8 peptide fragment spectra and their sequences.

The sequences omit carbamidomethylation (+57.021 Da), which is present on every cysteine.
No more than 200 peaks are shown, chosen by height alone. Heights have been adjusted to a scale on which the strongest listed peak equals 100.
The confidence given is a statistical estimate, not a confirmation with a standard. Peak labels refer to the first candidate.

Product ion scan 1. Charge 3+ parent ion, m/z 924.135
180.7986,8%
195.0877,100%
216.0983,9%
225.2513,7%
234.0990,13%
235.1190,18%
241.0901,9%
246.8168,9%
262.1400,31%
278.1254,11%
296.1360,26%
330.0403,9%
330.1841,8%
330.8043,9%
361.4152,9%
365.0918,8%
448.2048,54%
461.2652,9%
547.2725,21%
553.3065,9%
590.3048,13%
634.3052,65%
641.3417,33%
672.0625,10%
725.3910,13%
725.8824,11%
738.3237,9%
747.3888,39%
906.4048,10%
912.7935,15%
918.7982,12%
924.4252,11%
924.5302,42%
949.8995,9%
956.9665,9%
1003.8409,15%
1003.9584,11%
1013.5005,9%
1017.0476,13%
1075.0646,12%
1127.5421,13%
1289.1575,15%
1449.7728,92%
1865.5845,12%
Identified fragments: {"262.1400": "y2", "448.2048": "y4", "547.2725": "y5", "634.3052": "y6", "747.3888": "y7", "1449.7728": "y13", "725.3910": "y13^2+", "1017.0476": "y18^2+", "195.0877": "b2", "296.1360": "b3", "738.3237": "b7", "278.1254": "b3-H2O", "906.4048": "b9-H2O", "216.0983": "TN internal", "235.1190": "HP internal", "590.3048": "PHQNL internal"}
Sequence: GHTNNVDSVIFHPHQNLIISVGEDK
Confidence: 0.90

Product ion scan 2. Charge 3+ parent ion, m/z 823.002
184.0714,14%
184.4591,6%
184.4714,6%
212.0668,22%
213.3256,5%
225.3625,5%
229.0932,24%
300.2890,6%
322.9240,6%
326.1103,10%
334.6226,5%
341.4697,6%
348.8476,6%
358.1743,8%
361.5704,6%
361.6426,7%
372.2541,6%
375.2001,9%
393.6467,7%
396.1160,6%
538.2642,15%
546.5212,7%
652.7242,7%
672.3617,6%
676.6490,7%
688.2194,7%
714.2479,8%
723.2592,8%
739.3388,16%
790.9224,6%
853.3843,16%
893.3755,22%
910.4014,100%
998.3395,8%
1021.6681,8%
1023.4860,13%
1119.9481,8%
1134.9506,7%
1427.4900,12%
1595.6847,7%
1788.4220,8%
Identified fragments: {"375.2001": "y3", "538.2642": "y4", "739.3388": "y6", "853.3843": "y7", "910.4014": "y8", "1023.4860": "y9", "1595.6847": "y14", "1119.9481": "y20^2+", "229.0932": "b2", "358.1743": "y3-NH3", "893.3755": "y8-NH3", "212.0668": "b2-NH3", "326.1103": "b3-NH3", "1427.4900": "b13-NH3", "714.2479": "b13-NH3^2+"}
Sequence: NNNSMSSHNDNDNIGNSNYNNK
Confidence: 0.90

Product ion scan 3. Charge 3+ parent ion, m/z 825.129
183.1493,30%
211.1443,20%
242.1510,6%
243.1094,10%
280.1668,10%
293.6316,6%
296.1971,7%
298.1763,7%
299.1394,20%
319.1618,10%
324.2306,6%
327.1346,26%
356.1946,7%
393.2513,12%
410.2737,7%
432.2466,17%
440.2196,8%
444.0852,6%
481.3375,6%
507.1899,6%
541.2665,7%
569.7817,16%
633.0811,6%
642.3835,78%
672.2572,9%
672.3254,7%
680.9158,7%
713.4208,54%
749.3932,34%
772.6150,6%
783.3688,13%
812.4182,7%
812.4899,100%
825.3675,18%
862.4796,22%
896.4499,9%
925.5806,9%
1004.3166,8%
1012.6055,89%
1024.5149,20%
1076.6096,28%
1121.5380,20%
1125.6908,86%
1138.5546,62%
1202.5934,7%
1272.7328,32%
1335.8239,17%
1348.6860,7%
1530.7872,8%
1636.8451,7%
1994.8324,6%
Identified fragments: {"319.1618": "y3", "432.2466": "y4", "642.3835": "y6", "713.4208": "y7", "812.4899": "y8", "925.5806": "y9", "1012.6055": "y10", "1125.6908": "y11", "1335.8239": "y13", "327.1346": "b2", "440.2196": "b3", "541.2665": "b4", "783.3688": "b6", "896.4499": "b7", "1024.5149": "b8", "1138.5546": "b9", "1348.6860": "b11", "1121.5380": "b9-NH3", "1530.7872": "b13-H2O", "299.1394": "a2", "183.1493": "PI-CO internal", "211.1443": "PI internal", "242.1510": "QL internal", "243.1094": "NQ internal", "324.2306": "PII internal", "356.1946": "NQL internal"}
Sequence: YYLTNQLQNPIISIVAPIIGDK
Confidence: 0.99

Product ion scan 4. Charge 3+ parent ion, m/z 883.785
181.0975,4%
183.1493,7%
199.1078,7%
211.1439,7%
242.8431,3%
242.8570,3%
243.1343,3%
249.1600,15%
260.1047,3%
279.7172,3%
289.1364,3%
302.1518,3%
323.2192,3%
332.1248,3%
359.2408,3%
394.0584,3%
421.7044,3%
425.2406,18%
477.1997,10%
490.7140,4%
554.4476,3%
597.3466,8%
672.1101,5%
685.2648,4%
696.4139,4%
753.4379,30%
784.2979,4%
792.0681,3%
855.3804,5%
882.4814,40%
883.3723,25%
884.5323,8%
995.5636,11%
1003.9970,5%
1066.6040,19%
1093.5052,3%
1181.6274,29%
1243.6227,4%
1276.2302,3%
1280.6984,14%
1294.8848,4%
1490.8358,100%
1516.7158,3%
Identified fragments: {"359.2408": "y3", "597.3466": "y5", "696.4139": "y6", "753.4379": "y7", "995.5636": "y9", "1066.6040": "y10", "1181.6274": "y11", "1280.6984": "y12", "1490.8358": "y14", "249.1600": "a2", "181.0975": "PT-H2O internal", "183.1493": "PI-CO internal", "199.1078": "PT internal", "211.1439": "PI internal", "243.1343": "IE internal", "260.1047": "CV internal", "425.2406": "PIVD internal", "477.1997": "PTYD internal", "784.2979": "PTYDFC internal"}
Sequence: IYPTYDFCVPIVDAIEGVTHALR
Confidence: 0.90

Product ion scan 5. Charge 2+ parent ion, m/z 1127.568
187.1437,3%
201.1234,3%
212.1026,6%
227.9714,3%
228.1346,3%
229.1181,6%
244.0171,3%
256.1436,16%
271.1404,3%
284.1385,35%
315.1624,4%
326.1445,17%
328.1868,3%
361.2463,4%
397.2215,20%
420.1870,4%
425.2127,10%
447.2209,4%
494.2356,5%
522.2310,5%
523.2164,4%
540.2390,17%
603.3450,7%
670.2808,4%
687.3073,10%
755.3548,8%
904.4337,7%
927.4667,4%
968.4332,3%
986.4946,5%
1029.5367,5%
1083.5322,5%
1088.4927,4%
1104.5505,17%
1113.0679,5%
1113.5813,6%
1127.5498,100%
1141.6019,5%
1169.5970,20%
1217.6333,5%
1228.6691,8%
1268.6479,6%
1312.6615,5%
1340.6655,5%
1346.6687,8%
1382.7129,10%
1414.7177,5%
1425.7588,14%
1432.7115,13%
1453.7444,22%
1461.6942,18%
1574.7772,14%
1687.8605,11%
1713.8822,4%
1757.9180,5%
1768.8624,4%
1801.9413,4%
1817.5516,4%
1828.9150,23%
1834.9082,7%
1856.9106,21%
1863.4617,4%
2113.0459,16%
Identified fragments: {"603.3450": "y5", "904.4337": "y8", "1104.5505": "y10", "1217.6333": "y11", "1346.6687": "y12", "1461.6942": "y13", "1574.7772": "y14", "1687.8605": "y15", "1834.9082": "y16", "420.1870": "b4"}
Sequence: TGNFFLLDEISLADDSVLER
Confidence: 0.90

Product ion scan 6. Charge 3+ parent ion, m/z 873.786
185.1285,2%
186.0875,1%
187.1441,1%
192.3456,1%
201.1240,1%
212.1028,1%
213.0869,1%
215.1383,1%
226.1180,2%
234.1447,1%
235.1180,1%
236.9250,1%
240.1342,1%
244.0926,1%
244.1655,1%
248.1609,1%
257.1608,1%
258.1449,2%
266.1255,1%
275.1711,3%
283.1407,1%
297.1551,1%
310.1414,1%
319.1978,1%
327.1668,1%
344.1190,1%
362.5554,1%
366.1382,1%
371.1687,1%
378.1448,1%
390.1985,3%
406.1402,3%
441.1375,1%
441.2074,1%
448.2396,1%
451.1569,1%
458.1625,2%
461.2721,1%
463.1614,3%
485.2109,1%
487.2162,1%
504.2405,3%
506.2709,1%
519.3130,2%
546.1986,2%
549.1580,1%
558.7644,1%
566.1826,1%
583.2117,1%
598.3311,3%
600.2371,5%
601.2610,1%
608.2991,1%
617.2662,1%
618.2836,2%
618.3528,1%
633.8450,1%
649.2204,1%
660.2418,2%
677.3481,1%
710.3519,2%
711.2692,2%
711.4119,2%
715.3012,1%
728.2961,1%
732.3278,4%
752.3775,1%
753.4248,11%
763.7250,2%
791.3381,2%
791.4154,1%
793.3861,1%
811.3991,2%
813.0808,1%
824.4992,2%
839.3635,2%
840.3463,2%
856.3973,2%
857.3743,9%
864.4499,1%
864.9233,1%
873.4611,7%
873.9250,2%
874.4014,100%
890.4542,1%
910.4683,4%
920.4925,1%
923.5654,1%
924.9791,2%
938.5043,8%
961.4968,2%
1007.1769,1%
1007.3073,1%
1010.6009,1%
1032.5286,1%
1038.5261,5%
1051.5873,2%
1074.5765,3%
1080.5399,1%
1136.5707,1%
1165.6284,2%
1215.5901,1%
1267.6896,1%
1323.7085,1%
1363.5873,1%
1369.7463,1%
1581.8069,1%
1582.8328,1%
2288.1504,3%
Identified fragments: {"234.1447": "y2", "461.2721": "y4", "598.3311": "y5", "711.4119": "y6", "824.4992": "y7", "923.5654": "y8", "1010.6009": "y9", "1369.7463": "y13", "791.4154": "y15^2+", "710.3519": "b6", "811.3991": "b7", "910.4683": "b8", "1038.5261": "b9", "283.1407": "b3-H2O", "793.3861": "b7-H2O"}
Sequence: KGDYFVTVQPDSGNTSVLIHQVSK
Confidence: 0.99

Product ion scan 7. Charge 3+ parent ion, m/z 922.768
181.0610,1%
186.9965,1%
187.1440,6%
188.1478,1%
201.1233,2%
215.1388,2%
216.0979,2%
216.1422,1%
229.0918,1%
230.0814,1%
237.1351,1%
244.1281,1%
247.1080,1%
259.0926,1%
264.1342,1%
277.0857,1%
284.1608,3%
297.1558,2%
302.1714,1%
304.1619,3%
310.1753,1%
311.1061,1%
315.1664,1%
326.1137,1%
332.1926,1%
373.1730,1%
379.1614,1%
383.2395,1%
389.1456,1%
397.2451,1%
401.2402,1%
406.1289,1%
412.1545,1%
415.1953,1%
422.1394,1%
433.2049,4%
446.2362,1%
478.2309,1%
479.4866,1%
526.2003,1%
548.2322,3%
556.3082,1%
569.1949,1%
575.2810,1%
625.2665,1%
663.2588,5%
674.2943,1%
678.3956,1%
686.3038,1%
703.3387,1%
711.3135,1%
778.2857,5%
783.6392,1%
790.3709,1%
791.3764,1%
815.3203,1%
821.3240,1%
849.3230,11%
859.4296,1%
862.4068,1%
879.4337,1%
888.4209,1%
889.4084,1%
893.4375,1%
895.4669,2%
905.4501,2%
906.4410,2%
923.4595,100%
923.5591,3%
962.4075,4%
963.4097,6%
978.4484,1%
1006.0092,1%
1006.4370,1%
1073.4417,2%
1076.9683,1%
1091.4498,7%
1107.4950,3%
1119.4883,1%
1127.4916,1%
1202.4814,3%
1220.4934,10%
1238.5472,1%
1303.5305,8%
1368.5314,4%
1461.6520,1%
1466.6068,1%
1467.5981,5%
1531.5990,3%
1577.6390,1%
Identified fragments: {"332.1926": "y4", "446.2362": "y5", "575.2810": "y6", "703.3387": "y7", "790.3709": "y8", "978.4484": "y10", "1107.4950": "y11", "215.1388": "b2", "302.1714": "b3", "201.1233": "y2-NH3", "315.1664": "y4-NH3", "686.3038": "y7-NH3", "674.2943": "y13-NH3^2+", "284.1608": "b3-H2O", "397.2451": "b4-H2O", "187.1440": "a2", "188.1478": "a2 13C", "216.1422": "b2 13C"}
Sequence: TISIVTAEDKENTQEESTSQENGGAK
Confidence: 0.90

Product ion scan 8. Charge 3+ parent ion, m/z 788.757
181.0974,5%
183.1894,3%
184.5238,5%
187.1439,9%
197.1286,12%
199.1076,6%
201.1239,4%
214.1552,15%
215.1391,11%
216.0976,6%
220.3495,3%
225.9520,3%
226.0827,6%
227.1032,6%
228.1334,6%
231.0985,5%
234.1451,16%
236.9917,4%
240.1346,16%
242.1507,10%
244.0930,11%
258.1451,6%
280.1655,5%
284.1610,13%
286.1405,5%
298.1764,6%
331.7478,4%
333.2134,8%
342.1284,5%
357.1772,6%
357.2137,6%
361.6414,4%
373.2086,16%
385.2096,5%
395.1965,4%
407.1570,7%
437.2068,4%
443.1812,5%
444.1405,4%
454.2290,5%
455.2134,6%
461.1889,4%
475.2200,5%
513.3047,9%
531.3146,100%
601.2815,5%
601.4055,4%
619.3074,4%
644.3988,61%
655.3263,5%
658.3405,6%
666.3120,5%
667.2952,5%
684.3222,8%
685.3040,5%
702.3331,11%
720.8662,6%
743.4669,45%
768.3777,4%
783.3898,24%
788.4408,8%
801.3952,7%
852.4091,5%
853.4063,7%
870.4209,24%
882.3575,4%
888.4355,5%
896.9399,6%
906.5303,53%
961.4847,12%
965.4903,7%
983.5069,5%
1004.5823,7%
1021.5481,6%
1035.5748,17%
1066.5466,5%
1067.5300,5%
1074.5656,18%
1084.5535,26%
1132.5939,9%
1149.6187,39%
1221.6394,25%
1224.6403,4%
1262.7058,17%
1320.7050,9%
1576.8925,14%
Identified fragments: {"234.1451": "y2", "333.2134": "y3", "531.3146": "y5", "644.3988": "y6", "743.4669": "y7", "906.5303": "y8", "1035.5748": "y9", "1149.6187": "y10", "1262.7058": "y11", "242.1507": "b2", "601.2815": "b5", "702.3331": "b6", "801.3952": "b7", "888.4355": "b8", "513.3047": "y5-H2O", "1132.5939": "y10-NH3", "454.2290": "b4-H2O", "455.2134": "b4-NH3", "684.3222": "b6-H2O", "685.3040": "b6-NH3", "783.3898": "b7-H2O", "870.4209": "b8-H2O", "983.5069": "b9-H2O", "1084.5535": "b10-H2O", "214.1552": "a2", "181.0974": "PT-H2O internal", "187.1439": "LT-CO internal", "197.1286": "LT-H2O internal", "199.1076": "PT internal", "201.1239": "TV internal", "215.1391": "LT internal", "216.0976": "NE-CO internal", "226.0827": "NE-H2O internal", "228.1334": "LN internal", "231.0985": "TE internal", "244.0930": "NE internal", "280.1655": "PTV-H2O internal", "298.1764": "PTV internal", "357.1772": "LNE internal", "385.2096": "PTVS internal", "407.1570": "NEY internal", "461.1889": "TEET internal"}
Sequence: QLTEETVSLTLNEYVLPTVSK
Confidence: 0.99

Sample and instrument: Organism: Saccharomyces cerevisiae. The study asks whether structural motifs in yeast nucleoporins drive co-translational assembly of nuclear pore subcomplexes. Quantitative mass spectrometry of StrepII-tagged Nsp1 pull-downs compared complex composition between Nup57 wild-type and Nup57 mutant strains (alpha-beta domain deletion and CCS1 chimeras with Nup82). Digestion of the proteins employed trypsin. Acquisition instrument: Orbitrap Fusion Lumos. Fragments with a clear isotope pattern were recalculated as singly charged ions.